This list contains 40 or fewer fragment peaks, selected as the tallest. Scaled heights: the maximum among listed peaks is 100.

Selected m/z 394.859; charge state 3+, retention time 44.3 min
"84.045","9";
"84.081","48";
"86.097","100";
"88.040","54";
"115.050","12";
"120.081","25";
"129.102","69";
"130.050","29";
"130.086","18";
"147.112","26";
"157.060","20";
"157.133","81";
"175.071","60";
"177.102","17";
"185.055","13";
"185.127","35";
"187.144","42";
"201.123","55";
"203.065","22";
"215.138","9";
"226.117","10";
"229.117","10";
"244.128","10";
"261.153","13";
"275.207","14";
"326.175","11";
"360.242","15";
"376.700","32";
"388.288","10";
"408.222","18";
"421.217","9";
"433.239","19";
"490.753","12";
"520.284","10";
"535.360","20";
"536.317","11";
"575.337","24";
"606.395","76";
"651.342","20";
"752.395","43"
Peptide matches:
1. DSDLTDKFNK - high, 99%
Modified residues: none
Molecular formula: C50H79N13O20
Theoretical neutral mass: 1181.5564 Da
Protein: High affinity arginine ABC transporter binding lipoprotein (BATR1942_10300, A0ABM5LZ24)
Protein positions: 223-232
Neutral mass: 1181.555 Da
Residues the ladder does not order: D1-S2
Explained peaks:
imm L/I	86.097
y1-H2O	129.102
a2	175.071
internal DL-CO	201.123
a1	88.040
imm K-NH3	84.081
y6	752.395
internal LT-CO	187.144
y6++	376.700
y1	147.112
imm F	120.081
b2	203.065
y5	651.342
y7++	433.239
y3	408.222
y1-NH3	130.086
b2-H2O	185.055
y2	261.153
y8++	490.753
y4	536.317
y5++	326.175
y2-NH3	244.128
internal DL	229.117
internal LT	215.138

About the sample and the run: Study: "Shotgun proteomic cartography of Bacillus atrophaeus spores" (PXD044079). Taxonomy: Bacillus atrophaeus ATCC 9372. Sample details: strain: ATCC 9372; material: spores; extract: SDS-PAGE single band, trypsin digest. Proteolytic enzyme: trypsin. The instrument used was Q Exactive HF.